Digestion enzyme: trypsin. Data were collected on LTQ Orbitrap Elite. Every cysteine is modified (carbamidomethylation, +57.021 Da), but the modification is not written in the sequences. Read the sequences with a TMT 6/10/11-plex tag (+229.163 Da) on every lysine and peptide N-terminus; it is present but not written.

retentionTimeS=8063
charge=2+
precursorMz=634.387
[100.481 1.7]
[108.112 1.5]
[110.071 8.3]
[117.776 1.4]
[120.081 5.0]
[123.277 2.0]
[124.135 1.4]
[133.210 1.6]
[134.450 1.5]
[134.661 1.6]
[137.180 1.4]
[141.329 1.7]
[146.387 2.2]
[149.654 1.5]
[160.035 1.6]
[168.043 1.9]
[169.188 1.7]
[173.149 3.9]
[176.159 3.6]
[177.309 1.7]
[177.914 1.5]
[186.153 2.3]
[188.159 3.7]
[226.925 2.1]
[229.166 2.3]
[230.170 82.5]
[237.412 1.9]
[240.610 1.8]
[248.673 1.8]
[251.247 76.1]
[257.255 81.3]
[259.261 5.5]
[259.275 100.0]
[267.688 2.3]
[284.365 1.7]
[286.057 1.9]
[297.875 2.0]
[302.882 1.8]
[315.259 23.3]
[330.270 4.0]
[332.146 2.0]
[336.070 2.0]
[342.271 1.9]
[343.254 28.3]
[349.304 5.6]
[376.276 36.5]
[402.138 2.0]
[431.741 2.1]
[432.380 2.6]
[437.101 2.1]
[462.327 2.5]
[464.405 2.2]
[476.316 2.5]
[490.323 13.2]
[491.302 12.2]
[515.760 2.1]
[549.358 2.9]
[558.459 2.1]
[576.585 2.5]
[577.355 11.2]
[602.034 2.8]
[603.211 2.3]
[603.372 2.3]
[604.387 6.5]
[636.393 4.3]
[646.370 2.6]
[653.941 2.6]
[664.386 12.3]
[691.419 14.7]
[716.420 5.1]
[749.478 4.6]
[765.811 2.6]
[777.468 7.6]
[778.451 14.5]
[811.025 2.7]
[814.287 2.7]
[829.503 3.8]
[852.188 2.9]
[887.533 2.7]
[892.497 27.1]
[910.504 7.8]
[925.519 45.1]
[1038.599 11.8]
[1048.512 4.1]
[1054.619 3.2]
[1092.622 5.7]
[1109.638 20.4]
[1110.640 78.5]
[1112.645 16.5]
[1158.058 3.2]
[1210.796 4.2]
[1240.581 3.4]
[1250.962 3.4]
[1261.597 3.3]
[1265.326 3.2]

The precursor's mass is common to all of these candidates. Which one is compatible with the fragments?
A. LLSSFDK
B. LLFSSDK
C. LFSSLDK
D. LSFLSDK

Best fit: C

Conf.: 99%
What each peak is:
- imm F, 120.081
- tag ion, 230.170
- a1, 315.259
- b1, 343.254
- y1, 376.276
- a2, 462.327
- b2, 490.323
- y2, 491.302
- a3, 549.358
- b3, 577.355
- y3, 604.387
- a4, 636.393
- b4-H2O, 646.370
- b4, 664.386
- y4, 691.419
- a5, 749.478
- b5, 777.468
- y5, 778.451
- b6, 892.497
- y6, 925.519